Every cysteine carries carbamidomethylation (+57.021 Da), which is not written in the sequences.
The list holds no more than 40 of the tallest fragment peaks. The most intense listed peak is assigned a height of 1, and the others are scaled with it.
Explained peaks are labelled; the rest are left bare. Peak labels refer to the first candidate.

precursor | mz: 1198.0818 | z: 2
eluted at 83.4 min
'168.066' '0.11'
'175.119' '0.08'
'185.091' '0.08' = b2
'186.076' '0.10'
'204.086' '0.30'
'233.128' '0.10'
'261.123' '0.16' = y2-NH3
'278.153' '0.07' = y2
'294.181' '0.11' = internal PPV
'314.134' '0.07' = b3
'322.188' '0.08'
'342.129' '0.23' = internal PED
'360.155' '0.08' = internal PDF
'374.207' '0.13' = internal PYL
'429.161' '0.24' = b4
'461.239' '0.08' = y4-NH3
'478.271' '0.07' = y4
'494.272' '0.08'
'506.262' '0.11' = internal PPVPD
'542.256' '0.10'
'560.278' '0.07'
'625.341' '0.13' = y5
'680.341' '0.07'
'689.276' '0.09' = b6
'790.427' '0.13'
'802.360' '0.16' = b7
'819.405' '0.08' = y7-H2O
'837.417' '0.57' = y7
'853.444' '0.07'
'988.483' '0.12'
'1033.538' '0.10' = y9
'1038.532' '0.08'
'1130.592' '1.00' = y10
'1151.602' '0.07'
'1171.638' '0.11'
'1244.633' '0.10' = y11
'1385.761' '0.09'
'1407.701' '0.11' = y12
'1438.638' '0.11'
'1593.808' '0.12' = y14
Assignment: SPEDPYLSVYNPPVPDFTVMK, 99%
Mods: none
Chemical formula: C111H163N23O34S
Monoisotopic mass: 2394.1454 Da
Mass error: +1.5 ppm
Matched intensity: 68%
Bond coverage: 13 of 20
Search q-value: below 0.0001

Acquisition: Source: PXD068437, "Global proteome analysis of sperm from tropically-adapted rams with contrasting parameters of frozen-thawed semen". The analysed material came from Ovis aries. The sample: strain: hair sheep. Proteins were digested with trypsin. Instrument | Q Exactive Plus.